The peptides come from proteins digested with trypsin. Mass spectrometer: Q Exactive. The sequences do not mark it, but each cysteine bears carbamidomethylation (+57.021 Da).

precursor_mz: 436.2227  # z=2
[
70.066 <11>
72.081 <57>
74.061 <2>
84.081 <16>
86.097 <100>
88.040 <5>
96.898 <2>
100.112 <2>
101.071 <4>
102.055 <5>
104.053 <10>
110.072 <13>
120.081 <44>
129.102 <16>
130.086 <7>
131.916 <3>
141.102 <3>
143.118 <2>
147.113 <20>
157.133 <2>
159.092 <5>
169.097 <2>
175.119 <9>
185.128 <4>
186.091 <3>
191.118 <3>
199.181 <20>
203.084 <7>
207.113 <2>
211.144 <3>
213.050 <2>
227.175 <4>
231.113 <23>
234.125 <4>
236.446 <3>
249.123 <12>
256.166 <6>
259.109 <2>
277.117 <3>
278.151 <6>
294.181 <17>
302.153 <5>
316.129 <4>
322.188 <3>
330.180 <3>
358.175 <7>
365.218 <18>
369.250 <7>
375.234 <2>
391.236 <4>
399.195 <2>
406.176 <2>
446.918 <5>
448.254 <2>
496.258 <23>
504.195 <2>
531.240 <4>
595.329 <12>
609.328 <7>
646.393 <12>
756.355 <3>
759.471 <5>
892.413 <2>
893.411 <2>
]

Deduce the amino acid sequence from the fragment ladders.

A precursor at m/z 436.2227 with charge 2+ means a neutral mass of 870.431 Da.

For the y series, read from the C-terminus and start from water plus a proton (19.018):
y1 147.113: +128.095 = K
y2 294.181: +147.068 = F
y3 365.218: +71.037 = A
y4 496.258: +131.040 = M
y5 595.329: +99.071 = V
The gap from the last y ion to the whole peptide (MH+) is 276.11, which corresponds to a gap, perhaps E + F

Sequence with mass gaps: <276.11>VMAFK.

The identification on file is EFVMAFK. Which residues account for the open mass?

Gap 276.11 -> EF (276.111)
Its calculated mass is 870.431 Da, and the precursor gives 870.431.

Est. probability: 99%
Labelled peaks:
147.113: y1
294.181: y2
365.218: y3
496.258: y4
595.329: y5
277.117: b2
129.102: y1-H2O
130.086: y1-NH3
259.109: b2-H2O
358.175: b3-H2O
102.055: a1
249.123: a2
302.153: VMA internal
72.081: V immonium
84.081: K-NH3 immonium
104.053: M immonium
120.081: F immonium